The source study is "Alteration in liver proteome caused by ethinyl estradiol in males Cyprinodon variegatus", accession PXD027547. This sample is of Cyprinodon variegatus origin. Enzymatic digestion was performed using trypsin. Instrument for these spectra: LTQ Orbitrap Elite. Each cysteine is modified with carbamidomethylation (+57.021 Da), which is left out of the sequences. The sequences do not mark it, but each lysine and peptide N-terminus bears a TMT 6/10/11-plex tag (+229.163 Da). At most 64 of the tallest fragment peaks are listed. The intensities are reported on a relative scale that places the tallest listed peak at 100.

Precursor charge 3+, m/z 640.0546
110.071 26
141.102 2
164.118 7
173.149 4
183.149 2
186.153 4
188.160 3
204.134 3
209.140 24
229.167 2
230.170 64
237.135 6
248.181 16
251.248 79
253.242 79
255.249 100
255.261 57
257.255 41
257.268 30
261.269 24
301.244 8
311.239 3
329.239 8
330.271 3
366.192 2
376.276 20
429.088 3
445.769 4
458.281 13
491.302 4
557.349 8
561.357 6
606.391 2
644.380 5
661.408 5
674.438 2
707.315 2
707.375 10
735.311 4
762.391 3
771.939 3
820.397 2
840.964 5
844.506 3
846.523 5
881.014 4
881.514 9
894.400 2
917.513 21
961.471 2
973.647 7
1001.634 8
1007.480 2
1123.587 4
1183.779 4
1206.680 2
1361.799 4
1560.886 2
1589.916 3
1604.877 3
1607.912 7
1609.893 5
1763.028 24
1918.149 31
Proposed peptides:
* VEVSKPISEDK [very likely]
PTMs: only the fixed ones | Molecular formula: C77[13C]12H151N16[15N]3O26 | Monoisotopic mass: 1917.1391 Da | Intensity explained: 26% | Backbone bonds with an ion: 8 of 10 | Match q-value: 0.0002 | Taxon: Cyprinodon variegatus | Neutral mass: 1917.142 Da | Order not fixed by the main ion series: P6-I7, S8-E9
Labelled peaks:
ion	m/z
cleaved tag	230.170
a(1)	301.244
b(1)	329.239
y(1)	376.276
b(2)	458.281
y(2)	491.302
b(3)	557.349
b(7)^2	606.391
b(4)	644.380
y(4)	707.375
b(10)^2	771.939
y(6)	917.513
a(5)	973.647
b(5)	1001.634
y(8)	1361.799
y(10)	1589.916
precursor	1918.149